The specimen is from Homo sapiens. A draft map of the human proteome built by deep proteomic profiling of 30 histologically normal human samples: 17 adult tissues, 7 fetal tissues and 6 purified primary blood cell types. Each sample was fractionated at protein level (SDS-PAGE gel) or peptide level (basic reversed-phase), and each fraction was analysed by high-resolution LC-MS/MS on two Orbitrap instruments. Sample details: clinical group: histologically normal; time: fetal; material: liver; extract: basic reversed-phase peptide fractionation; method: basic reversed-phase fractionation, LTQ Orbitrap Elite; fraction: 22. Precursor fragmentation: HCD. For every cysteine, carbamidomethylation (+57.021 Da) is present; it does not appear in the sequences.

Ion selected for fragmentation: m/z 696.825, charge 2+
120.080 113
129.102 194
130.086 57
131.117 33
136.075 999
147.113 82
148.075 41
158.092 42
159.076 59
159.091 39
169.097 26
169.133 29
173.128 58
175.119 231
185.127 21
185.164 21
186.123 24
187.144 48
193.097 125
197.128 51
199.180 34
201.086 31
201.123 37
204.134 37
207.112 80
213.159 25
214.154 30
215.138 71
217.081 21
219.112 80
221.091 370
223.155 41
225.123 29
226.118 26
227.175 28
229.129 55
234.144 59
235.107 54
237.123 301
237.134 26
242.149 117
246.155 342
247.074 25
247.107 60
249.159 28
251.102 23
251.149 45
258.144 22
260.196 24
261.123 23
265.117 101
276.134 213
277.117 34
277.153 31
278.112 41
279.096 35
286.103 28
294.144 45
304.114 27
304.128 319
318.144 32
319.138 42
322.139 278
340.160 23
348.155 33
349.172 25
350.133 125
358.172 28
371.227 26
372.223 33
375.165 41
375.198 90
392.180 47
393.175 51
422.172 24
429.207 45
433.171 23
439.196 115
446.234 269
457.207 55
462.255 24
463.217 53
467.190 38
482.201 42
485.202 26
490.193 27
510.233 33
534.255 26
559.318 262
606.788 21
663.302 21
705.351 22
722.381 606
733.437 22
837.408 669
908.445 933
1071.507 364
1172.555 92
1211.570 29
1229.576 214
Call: YGTYADYLAEAR
Posterior probability: 99%
Calculated mass: 1391.6357 Da; Share of listed intensity explained: 75%; Organism: Homo sapiens; Neutral mass: 1391.635 Da
Peak annotations:
- imm. Y, 136.075
- y8+, 908.445
- y7+, 837.408
- y6+, 722.381
- b2+, 221.091
- y9+, 1071.507
- y2+, 246.155
- b3-H2O+, 304.128
- int. TY-CO, 237.123
- b3+, 322.139
- y4+, 446.234
- y5+, 559.318
- y1+, 175.119
- y11+, 1229.576
- int. YAD, 350.133
- a2+, 193.097
- int. TY, 265.117
- y10+, 1172.555
- y3+, 375.198
- int. YA-CO, 207.112
- int. TY-H2O, 247.107
- int. GT, 159.076
- a4+, 457.207
- y2-NH3+, 229.129
- int. YA, 235.107
- int. ADYL, 463.217
- int. GTYA, 393.175
- int. DYL, 392.180
- a3+, 294.144
- y4-NH3+, 429.207
- y1-NH3+, 158.092
- b4-H2O+, 467.190
- int. DY, 279.096
- int. AE, 201.086
- int. YL, 277.153
- y11-H2O+, 1211.570
- int. YL-CO, 249.159
- y3-NH3+, 358.172
- b4+, 485.202
- int. DY-CO, 251.102
- y6-NH3+, 705.351
- int. LA, 185.127